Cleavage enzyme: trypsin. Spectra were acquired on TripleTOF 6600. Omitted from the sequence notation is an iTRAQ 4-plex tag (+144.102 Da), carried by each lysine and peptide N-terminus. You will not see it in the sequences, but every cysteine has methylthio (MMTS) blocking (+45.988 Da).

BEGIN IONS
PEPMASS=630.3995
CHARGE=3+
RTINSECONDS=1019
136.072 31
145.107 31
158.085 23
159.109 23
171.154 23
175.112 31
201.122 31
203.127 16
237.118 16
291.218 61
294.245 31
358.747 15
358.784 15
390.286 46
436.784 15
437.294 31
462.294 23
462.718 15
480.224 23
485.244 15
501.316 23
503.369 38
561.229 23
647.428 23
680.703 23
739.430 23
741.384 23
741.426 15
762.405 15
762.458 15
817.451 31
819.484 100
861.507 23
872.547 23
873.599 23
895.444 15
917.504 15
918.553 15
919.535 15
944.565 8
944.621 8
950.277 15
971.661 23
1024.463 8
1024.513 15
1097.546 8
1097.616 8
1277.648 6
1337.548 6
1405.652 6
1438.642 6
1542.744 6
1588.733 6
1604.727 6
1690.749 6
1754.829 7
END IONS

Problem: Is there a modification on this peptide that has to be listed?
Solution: No, none to report.

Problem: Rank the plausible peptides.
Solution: KVVTVGVVGGSDLVK
How sure: secure
Also possible: none found

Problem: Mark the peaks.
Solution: y1 at 291.218; y2 at 390.286; y3 at 503.369; y6 at 762.458; y7 at 819.484; y8 at 918.553; b4++ at 358.747; b6++ at 436.784; b7 at 971.661; intact tag at 145.107

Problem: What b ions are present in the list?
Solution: b4, b6 and b7.

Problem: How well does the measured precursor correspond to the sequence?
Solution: Theory gives m/z 630.3980; the error is then +2.3 ppm.

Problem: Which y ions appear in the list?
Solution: y1, y2, y3, y6, y7 and y8.